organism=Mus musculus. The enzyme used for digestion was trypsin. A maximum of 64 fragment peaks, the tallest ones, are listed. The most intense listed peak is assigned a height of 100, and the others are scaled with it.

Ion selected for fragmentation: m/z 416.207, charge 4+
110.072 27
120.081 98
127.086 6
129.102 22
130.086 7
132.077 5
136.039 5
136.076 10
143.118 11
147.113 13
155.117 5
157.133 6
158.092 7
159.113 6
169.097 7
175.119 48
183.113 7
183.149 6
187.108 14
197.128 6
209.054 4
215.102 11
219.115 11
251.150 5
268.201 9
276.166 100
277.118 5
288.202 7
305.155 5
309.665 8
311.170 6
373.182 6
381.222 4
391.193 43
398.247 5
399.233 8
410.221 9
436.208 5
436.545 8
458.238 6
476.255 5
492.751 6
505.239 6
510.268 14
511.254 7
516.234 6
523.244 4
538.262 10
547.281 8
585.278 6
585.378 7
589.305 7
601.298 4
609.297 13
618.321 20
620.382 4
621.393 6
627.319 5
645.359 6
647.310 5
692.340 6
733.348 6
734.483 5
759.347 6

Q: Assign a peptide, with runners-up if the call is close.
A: NQLHGDKLM(+15.99)AFDTR (0.99)

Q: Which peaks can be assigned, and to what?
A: 175.119 y1 | 276.166 y2 | 391.193 y3 | 538.262 y4 | 609.297 y5 | 305.155 y5(2+) | 585.278 y10(2+) | 436.208 y11(3+) | 158.092 y1-NH3 | 373.182 y3-H2O | 251.150 int(LH) | 110.072 imm(H) | 120.081 imm(F) | 436.545 y11(3+) iso1

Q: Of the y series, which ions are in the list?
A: y1, y2, y3, y4, y5, y10 and y11.